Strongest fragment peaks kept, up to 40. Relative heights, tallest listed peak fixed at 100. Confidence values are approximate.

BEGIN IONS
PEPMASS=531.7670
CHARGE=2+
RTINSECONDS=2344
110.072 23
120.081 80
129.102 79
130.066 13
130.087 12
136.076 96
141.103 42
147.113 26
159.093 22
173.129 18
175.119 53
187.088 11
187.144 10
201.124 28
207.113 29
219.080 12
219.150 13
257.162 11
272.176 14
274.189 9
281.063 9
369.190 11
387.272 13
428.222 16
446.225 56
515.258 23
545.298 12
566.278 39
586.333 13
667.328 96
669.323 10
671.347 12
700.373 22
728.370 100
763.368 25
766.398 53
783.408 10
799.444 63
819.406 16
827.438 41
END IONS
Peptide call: LWSMVPSDK
Posterior probability: 0.99
Chemical formula: C48H75N11O14S
Calculated mass: 1061.5216 Da
Precursor mass error: -2.0 ppm
Intensity explained: 22%
Bond coverage: 4 of 8
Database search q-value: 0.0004
Order not shown by the fragments: L1-W2, S3-M4, P6-D8
Peak labels:
129.102,y1-H2O
130.087,y1-NH3
147.113,y1
159.093,immonium W
272.176,a2
369.190,b3-H2O
428.222,y4-H2O
446.225,y4
545.298,y5
763.368,y7

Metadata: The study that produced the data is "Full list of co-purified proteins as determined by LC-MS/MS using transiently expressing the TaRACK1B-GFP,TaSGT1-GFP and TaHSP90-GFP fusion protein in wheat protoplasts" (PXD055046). This sample is of Triticum aestivum origin. Sample conditions: material: protoplasts; genotype: transient expression of TaSGT1-GFP; treatment: bait TaSGT1-GFP; time: 16 h after transfection; extract: immunoprecipitation eluate. Proteins were digested with trypsin. Peptide fragmentation: HCD.